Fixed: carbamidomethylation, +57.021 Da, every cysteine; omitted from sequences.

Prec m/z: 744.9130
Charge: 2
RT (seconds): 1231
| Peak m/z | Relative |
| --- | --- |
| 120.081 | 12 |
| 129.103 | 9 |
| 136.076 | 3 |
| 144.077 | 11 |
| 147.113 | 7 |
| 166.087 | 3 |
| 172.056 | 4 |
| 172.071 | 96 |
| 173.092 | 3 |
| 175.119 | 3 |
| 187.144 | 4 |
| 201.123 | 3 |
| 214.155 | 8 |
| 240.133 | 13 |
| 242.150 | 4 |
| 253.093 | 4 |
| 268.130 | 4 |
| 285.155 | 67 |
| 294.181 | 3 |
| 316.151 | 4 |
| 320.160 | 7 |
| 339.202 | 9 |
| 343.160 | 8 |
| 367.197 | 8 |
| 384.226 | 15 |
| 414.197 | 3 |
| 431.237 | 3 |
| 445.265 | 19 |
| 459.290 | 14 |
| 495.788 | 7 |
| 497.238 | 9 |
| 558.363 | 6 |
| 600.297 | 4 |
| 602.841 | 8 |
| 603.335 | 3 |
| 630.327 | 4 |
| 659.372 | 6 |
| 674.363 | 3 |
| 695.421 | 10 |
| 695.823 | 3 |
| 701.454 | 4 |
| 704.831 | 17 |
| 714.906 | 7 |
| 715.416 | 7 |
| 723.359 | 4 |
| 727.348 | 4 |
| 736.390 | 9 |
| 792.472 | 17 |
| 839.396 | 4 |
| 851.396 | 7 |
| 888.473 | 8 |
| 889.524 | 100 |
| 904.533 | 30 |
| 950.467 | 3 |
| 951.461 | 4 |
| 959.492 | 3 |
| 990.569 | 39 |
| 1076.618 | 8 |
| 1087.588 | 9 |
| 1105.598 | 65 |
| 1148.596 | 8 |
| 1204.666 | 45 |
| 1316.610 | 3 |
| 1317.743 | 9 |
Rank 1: [Carbamyl]-QIVDTPPHVAAGLK
Conf.: 99%
PTMs: carbamylation on the N-terminus
Chemical formula: C66H109N19O20
Calculated monoisotopic mass: 1487.8096 Da
Precursor error: +1.2 ppm
Intensity explained: 72%
Cleavages seen: 10 of 13
Taxon: Homo sapiens
Observed mass: 1487.811 Da
Stretches of unproven order: A10-L13
Matched peaks: 147.113 y1 | 459.290 y5 | 558.363 y6 | 695.421 y7 | 792.472 y8 | 889.524 y9 | 445.265 y9^2 | 990.569 y10 | 495.788 y10^2 | 1105.598 y11 | 1204.666 y12 | 602.841 y12^2 | 1317.743 y13 | 659.372 y13^2 | 172.071 b1 | 285.155 b2 | 384.226 b3 | 600.297 b5 | 129.103 y1-H2O | 1087.588 y11-H2O | 268.130 b2-NH3 | 367.197 b3-NH3 | 144.077 a1 | 736.390 prec-NH3^2 | 242.150 internal VAA | 316.151 internal VDT | 431.237 internal PPHV

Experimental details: The origin of the sample is Homo sapiens. Experimental condition: run type: fraction series; strain: HEK293; material: cells; fraction: 08. Enzyme: trypsin. Fragmentation: HCD.